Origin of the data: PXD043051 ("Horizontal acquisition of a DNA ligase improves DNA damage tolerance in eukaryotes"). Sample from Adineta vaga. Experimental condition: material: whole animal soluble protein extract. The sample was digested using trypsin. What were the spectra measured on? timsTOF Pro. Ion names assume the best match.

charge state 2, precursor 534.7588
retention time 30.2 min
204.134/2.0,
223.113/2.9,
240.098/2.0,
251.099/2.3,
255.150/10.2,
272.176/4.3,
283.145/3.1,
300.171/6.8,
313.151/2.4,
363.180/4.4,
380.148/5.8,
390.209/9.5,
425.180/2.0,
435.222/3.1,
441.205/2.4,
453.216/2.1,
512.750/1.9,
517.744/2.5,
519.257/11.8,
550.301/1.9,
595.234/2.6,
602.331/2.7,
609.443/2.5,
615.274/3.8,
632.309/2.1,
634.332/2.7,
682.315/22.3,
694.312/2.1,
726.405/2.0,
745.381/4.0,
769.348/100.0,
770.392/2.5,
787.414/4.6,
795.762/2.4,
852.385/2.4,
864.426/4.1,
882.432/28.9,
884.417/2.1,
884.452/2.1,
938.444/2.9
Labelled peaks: y3 +QSR (390.209), y4 +E (519.257), y5 +Y (682.315), y6 +S (769.348), y7 +L (882.432), b2 +WL (300.171), y7-H2O (864.426), a2 (272.176), internal SYE (380.148)
Rank 1: WLSYEQSR - 0.99
Theoretical neutral mass: 1067.5036 Da | Error: -0.5 ppm | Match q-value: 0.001